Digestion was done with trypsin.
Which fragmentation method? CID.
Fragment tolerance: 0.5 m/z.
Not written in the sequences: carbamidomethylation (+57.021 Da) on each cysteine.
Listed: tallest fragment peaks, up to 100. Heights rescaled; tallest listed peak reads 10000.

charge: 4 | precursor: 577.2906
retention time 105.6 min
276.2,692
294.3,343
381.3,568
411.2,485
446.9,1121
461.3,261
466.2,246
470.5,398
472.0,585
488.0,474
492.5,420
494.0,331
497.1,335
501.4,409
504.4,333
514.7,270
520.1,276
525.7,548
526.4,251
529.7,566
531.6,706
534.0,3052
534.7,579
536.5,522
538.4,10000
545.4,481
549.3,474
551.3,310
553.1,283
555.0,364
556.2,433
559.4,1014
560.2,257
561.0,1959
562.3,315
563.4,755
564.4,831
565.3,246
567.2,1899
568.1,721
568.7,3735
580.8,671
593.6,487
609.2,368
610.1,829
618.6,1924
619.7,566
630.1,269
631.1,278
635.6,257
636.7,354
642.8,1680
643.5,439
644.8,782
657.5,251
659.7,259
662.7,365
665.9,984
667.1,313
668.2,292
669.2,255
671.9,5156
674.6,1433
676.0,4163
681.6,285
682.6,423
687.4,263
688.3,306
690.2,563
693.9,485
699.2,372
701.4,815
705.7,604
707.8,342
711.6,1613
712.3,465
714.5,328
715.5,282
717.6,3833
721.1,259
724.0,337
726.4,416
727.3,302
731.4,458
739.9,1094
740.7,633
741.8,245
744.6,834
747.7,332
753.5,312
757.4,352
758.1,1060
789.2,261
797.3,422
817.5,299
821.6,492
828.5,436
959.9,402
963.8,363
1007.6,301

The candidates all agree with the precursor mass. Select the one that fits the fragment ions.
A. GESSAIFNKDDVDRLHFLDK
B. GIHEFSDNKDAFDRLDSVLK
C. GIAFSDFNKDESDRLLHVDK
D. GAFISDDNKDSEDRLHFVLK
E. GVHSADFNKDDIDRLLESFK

GVHSADFNKDDIDRLLESFK (E).

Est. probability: 99%
Fragment annotation:
- y7^2, 446.9
- y9^2, 561.0
- y10^2, 618.6
- y11^2, 676.0
- y12^2, 739.9
- y18^3, 717.6
- b6, 567.2
- y18-18^3, 711.6
- y16^3 or b17^3, 642.8
- y17^3 or b18^3, 671.9
- b6 iso1, 568.1